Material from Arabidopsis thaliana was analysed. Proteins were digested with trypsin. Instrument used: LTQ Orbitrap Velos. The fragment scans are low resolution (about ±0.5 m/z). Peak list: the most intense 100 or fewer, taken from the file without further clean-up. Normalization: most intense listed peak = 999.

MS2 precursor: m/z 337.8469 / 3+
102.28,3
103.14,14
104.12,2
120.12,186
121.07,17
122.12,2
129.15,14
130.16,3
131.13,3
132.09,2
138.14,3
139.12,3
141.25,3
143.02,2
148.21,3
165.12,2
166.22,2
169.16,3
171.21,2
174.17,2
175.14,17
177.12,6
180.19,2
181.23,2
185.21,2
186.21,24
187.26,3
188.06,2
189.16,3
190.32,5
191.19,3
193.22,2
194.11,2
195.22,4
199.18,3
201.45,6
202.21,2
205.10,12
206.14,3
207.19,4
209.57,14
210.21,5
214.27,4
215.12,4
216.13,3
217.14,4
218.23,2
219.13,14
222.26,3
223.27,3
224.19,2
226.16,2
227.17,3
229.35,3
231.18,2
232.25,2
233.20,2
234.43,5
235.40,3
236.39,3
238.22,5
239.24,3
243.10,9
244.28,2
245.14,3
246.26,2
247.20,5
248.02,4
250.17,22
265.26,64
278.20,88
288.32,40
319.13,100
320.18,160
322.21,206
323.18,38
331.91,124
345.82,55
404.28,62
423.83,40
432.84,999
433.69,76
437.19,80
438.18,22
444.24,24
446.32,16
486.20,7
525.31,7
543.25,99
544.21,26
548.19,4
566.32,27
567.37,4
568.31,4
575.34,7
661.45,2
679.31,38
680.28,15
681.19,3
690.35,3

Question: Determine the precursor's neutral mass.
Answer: 1010.519 Da, which is the difference m/z − 1.00728 multiplied by 3.

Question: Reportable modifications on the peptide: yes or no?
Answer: Modifications to report: none.

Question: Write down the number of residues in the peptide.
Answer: Peptide length = 8 residues.

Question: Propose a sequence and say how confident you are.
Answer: {"FGKIEDFR": 0.99}

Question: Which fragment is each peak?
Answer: 432.84 = y_7^2; 322.21 = y_2; 120.12 = Imm-F; 437.19 = y_3; 404.28 = y_6^2; 345.82 = b_6^2; 423.83 = y_7-H2O^2; 288.32 = b_5^2; 679.31 = y_5; 566.32 = y_4; 438.18 = y_3 13C; 680.28 = y_5 13C; 567.37 = y_4 13C

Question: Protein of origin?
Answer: Flowering time control protein FPA (FPA, Q8LPQ9), residues 118 to 125; the same sequence is also encoded elsewhere (other genes: 4).